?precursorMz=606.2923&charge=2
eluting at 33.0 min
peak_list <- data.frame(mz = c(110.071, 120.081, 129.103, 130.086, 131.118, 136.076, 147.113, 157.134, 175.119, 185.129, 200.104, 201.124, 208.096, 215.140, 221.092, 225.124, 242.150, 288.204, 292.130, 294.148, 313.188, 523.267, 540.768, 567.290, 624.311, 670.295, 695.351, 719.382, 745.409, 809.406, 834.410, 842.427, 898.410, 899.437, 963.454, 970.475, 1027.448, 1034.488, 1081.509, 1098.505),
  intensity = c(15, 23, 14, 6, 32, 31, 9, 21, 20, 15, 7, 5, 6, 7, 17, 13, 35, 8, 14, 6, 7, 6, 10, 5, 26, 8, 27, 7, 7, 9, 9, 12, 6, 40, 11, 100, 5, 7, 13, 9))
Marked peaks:
175.119 → y1+ +R
523.267 → y4+ +NFS
670.295 → y5+ +M[Oxidation]
898.410 → y7+ +DI
1027.448 → y8+ +E
1098.505 → y9+ +A
185.129 → b2+ +LA
719.382 → y6-CH4SO+
834.410 → y7-CH4SO+
963.454 → y8-CH4SO+
1034.488 → y9-CH4SO+
157.134 → a2+
120.081 → imm. F
Possible identities:
  LAEDIM[Oxidation]NFSR	90%
Molecular formula: C51H82N14O18S
Theoretical neutral mass: 1210.5652 Da
Share of listed intensity explained: 24%
Cleavages seen: 6 of 9
Precursor neutral mass: 1210.570 Da
Order taken from the database: D4-I5, N7-S9

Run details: Digestion of the proteins employed trypsin. Tandem mass spectra were obtained by HCD.